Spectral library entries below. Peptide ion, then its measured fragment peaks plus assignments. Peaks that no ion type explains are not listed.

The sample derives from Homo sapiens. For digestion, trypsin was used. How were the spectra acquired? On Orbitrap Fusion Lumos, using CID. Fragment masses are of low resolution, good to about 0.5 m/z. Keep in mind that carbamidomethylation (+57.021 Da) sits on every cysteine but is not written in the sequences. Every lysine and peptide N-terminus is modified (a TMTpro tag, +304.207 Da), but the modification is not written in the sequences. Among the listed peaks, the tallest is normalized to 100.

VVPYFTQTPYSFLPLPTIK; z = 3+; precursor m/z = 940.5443
381.9 4 y4++
404.4 3 b1
451.4 11 y1
487.0 10 y6++
503.4 15 b2
504.4 4 b2 isotope
543.5 5 y7++
564.4 4 y2
621.0 10 b8++
750.9 3 b10++
762.6 34 y4
790.5 4 y11++
858.6 10 y5-NH3
859.0 26 b12-H2O++
910.6 6 b5
915.6 4 b13-H2O++
924.6 19 b13++
972.8 100 y6
973.8 64 y6 isotope
1085.8 15 y7
1086.8 12 y7 isotope
1139.8 7 b7
1140.8 6 b7 isotope
1232.9 4 y8
1233.9 3 y8 isotope
1240.8 22 b8
1241.8 21 b8 isotope
Confidence: high, 99%

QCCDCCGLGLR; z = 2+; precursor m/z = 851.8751
433.3 18 b1
515.3 10 y5
835.4 100 y7
843.0 12 parent-H2O++
868.4 79 b4
1110.5 16 y9
1245.5 8 b7
1270.5 29 y10
1271.5 10 y10 isotope
1358.6 24 b8
1415.6 8 b9
1528.6 14 b10
Confidence: high, 99%

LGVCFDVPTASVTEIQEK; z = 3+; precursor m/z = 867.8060
451.4 37 y1
562.4 6 y2-H2O
574.5 5 b3
580.5 38 y2
581.4 5 y2 isotope
673.9 21 b10-H2O++
682.9 4 b10++
690.4 6 y3-H2O
691.5 7 y3-NH3
708.5 50 y3
709.5 10 y3 isotope
734.5 4 b4
745.0 5 y11-H2O++
754.1 19 y11++
767.0 25 b12-H2O++
776.0 5 b12++
817.5 7 b13-H2O++
821.6 25 y4
822.5 5 y4 isotope
826.5 11 b13++
882.0 28 b14-H2O++
891.0 8 b14++
947.6 33 b15++
950.6 9 y5
996.7 8 b6
1033.7 3 y6-H2O
1051.7 31 y6
1052.7 10 y6 isotope
1076.2 40 b17++
1095.7 100 b7
1096.7 40 b7 isotope
1237.8 6 y8
1364.8 11 b10
1365.8 5 b10 isotope
1550.9 5 b12
Confidence: high, 99%